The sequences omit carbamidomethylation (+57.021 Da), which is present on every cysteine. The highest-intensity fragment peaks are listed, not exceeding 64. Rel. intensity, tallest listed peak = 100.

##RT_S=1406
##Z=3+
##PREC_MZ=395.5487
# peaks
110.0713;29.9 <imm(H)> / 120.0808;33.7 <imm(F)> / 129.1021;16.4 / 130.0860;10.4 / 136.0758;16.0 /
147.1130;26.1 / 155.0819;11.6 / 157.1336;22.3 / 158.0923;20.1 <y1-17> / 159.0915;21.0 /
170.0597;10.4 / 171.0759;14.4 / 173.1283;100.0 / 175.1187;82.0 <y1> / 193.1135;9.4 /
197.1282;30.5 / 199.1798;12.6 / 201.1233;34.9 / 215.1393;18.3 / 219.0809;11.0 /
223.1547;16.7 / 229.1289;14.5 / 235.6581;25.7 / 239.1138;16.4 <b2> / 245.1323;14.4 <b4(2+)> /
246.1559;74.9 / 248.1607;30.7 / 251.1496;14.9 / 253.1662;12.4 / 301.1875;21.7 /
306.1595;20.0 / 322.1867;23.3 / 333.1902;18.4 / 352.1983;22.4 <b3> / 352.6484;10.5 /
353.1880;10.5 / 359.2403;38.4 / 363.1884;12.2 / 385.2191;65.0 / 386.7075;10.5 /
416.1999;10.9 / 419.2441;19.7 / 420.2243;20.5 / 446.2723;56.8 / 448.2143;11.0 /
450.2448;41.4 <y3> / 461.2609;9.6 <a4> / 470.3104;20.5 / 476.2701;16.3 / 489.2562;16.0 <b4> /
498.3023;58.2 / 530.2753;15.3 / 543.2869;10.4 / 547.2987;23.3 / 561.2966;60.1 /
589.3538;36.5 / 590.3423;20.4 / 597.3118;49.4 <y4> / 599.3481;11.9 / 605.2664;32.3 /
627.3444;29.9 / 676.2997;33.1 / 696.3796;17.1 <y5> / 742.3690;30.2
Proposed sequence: THIHVFFQR
Estimated probability: 99%
Runners-up: nothing close
Modifications: none | Calculated monoisotopic mass: 1183.6251 Da | Error: -0.7 ppm | Share of listed intensity explained: 21% | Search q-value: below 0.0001 | Source protein: UDP-glucuronosyltransferase (UGT1A6, F6RHS8) | Position in protein: 94-102 | Taxon: Bos taurus | Measured neutral mass: 1183.624 Da

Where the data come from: Organism of origin: Bos taurus. Recorded for this sample: strain: Holstein; material: rumen epithelium. The peptides result from digestion with trypsin. MS instrument: Q Exactive HF | fragmentation: HCD.